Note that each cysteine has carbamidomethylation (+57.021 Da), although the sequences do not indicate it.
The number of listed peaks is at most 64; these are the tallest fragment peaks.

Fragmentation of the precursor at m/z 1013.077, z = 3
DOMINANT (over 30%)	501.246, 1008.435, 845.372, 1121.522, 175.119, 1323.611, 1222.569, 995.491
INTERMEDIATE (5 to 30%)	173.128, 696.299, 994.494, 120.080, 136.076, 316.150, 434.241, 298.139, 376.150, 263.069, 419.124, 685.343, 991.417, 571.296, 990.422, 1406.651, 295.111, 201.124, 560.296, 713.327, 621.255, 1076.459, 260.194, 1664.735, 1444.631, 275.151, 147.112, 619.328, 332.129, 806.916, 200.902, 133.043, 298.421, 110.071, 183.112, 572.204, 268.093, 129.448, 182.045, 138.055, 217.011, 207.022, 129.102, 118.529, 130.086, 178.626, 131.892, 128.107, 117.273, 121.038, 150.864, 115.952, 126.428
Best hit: VTDMSSM(ox)FSFCEEM(ox)TTIYCNHTWK
Certainty: more likely than not
Could also be: VTDM(ox)SSM(ox)FSFCEEMTTIYCNHTWK [less likely]; VTDM(ox)SSMFSFCEEM(ox)TTIYCNHTWK [less likely]
Ions assigned, assuming the first: y1 (147.11), y3 (434.24), y4 (571.30), y5 (685.34), y6 (845.37), y7 (1008.44), y8 (1121.52), y9 (1222.57), y10 (1323.61), b2 (201.12), b3 (316.15), b6 (621.26), y1-H2O (129.10), y1-NH3 (130.09), y7-H2O (990.42), y7-NH3 (991.42), y11-CH4SO (1406.65), y13-CH4SO (1664.74), b2-H2O (183.11), b3-H2O (298.14), a2 (173.13), int(M(ox)F) (295.11), int(CEE) (419.12), imm. H (110.07), imm. F (120.08), imm. C(cam) (133.04), imm. Y (136.08)

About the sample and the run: The sample was prepared from Prevotella intermedia ATCC 25611 = DSM 20706. Sample details: strain: ATCC 25611. Peptides were generated by digestion with trypsin. Instrument | Orbitrap Fusion Lumos.